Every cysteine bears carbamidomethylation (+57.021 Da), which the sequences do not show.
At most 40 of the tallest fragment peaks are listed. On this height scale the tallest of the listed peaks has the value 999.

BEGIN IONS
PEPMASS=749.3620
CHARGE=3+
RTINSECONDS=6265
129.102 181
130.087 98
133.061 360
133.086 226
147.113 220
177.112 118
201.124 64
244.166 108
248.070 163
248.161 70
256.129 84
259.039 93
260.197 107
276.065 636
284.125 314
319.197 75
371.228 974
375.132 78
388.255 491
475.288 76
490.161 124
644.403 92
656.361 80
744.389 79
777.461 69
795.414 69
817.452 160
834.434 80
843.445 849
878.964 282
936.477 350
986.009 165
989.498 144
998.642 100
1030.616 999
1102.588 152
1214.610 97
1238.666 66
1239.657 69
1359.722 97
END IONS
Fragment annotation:
- y1, 147.113
- y2, 248.161
- y3, 319.197
- y5, 475.288
- y8, 817.452
- y10, 989.498
- y11, 1102.588
- y14, 1359.722
- y15++, 744.389
- y17++, 843.445
- y18++, 878.964
- y19++, 936.477
- y20++, 986.009
- b2, 276.065
- b3, 375.132
- b4, 490.161
- y1-H2O, 129.102
- y1-NH3, 130.087
- y4-NH3++, 201.124
- y17-H2O++, 834.434
- a2, 248.070
- DAP internal, 284.125
- GTVL internal, 371.228
Candidate peptides:
1. DCVDAPTQGTVLGDARDGVATK | 99%
Mods: only the fixed ones
Precursor mass error: -0.1 ppm
Backbone bonds with an ion: 13 of 21
Protein: Large neutral amino acids transporter small subunit 3 (SLC43A1, O75387)
Measured neutral mass: 2245.064 Da
Residues the ladder does not order: D1-C2, P6-T7, G9-V11, G13-D14, A15-D17, G18-V19

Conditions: The sample under study is from Homo sapiens. Proteins were cut into peptides with trypsin. Acquired with HCD fragmentation.